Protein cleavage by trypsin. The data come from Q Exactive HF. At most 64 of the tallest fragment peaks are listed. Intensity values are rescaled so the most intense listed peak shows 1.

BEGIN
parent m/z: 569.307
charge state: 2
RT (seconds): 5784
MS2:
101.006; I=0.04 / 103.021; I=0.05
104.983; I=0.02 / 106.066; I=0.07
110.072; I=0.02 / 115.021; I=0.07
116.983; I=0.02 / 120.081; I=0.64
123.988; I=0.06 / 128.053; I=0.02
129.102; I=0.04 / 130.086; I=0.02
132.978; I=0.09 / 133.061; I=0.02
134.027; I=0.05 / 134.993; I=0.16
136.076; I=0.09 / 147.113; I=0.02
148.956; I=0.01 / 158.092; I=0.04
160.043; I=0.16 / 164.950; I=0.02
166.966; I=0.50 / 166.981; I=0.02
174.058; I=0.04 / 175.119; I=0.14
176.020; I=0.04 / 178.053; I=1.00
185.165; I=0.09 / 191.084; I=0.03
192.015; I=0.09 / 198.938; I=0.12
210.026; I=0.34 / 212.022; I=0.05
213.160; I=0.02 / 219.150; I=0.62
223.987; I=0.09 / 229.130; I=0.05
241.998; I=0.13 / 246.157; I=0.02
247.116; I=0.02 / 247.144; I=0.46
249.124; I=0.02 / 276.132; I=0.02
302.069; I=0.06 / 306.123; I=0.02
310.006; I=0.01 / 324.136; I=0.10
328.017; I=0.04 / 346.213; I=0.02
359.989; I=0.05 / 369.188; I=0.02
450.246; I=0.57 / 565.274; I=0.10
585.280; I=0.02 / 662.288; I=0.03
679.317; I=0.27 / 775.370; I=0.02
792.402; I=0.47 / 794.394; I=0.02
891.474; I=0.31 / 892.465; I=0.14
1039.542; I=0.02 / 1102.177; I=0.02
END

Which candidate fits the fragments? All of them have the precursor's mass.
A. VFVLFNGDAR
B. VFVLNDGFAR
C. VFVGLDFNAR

Candidate B, VFVLNDGFAR. Per candidate, the matched b and y ions number 8 for A, 10 for B and 7 for C.

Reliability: firm
Fragment ions:
120.081 Imm-F
158.092 y1-NH3
175.119 y1
185.165 VL-CO internal
213.160 VL internal
219.150 a2
246.157 y2
247.144 b2
276.132 GFA internal
346.213 b3
450.246 y4
565.274 y5
662.288 y6-NH3
679.317 y6
775.370 y7-NH3
792.402 y7
891.474 y8
892.465 b8